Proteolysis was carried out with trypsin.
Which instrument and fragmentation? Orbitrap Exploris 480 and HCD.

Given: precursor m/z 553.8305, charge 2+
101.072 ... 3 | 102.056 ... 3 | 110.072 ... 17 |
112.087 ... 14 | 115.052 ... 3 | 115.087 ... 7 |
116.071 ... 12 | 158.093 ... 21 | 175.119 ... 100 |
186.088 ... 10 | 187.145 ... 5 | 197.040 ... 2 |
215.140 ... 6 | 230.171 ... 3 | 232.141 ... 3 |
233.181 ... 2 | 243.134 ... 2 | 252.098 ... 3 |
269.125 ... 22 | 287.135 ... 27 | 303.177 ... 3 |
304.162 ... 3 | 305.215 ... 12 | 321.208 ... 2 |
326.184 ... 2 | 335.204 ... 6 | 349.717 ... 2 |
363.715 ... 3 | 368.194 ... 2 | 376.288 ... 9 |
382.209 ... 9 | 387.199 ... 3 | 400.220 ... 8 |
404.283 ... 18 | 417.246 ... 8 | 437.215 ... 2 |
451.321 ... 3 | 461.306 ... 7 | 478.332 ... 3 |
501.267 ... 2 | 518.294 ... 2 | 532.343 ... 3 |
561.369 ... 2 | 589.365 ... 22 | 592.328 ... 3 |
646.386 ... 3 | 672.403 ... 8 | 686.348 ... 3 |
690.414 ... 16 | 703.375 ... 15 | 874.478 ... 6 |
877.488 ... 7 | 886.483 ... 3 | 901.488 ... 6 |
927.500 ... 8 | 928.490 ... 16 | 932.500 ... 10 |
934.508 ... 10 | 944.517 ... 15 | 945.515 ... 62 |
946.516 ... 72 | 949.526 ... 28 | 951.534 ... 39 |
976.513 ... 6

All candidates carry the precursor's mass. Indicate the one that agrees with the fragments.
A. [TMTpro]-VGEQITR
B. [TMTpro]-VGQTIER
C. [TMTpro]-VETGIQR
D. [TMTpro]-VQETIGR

Option B, [TMTpro]-VGQTIER. Matched fragment ions of the b and y series: 4 for A, 9 for B, 4 for C and 5 for D.

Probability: 99%
Fragment ions: 101.072 is Imm-Q; 102.056 is Imm-E; 112.087 is Imm-R-NH3; 158.093 is y1-NH3+; 175.119 is y1+; 287.135 is y2-NH3+; 304.162 is y2+; 305.215 is whole tag; 376.288 is a1+; 400.220 is y3-NH3+; 404.283 is b1+; 417.246 is y3+; 461.306 is b2+; 501.267 is y4-NH3+; 518.294 is y4+; 561.369 is a3+; 589.365 is b3+; 672.403 is b4-H2O+; 686.348 is y6-NH3+; 690.414 is b4+; 703.375 is y6+